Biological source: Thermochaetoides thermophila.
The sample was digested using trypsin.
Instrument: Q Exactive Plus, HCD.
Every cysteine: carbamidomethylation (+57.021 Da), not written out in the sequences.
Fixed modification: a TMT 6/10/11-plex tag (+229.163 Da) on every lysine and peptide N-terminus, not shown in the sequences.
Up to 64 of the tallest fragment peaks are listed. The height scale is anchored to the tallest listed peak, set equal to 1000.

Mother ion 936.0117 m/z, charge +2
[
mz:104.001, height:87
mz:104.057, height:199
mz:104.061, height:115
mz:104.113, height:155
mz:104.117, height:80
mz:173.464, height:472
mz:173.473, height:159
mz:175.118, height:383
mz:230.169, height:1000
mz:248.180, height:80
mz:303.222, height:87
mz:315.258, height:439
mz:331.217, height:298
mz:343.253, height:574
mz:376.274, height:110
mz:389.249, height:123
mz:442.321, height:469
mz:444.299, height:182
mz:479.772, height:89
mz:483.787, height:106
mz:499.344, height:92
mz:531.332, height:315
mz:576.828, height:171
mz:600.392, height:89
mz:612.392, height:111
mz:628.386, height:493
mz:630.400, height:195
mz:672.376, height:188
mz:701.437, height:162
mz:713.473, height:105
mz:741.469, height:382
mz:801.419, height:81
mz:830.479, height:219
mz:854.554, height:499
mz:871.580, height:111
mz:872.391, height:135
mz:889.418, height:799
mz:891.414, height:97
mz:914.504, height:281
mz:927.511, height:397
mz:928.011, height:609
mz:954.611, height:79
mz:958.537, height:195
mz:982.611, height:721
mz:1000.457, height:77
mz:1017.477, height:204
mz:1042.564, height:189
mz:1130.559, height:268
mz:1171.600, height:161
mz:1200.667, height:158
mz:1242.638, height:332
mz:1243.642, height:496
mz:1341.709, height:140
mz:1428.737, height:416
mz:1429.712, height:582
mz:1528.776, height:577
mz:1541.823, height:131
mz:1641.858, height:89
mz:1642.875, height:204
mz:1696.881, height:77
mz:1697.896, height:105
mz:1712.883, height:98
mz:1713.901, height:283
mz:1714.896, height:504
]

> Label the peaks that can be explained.
y1+	175.118
cleaved tag	230.169
a1+	315.258
b1+	343.253
y3+	389.249
b2+	442.321
b3+	499.344
a4+	600.392
b4+	628.386
a5+	713.473
b5+	741.469
b6+	854.554
y8-NH3+	872.391
y8+	889.418
a7+	954.611
b7+	982.611
y9-NH3+	1000.457
y9+	1017.477
y10+	1130.559
y11+	1243.642
y13+	1429.712
y14+	1528.776

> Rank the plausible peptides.
- IVGELLQPGGCETLR, high, 99%

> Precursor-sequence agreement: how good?
The mass error is -5.2 ppm, as the calculated m/z is 936.0165.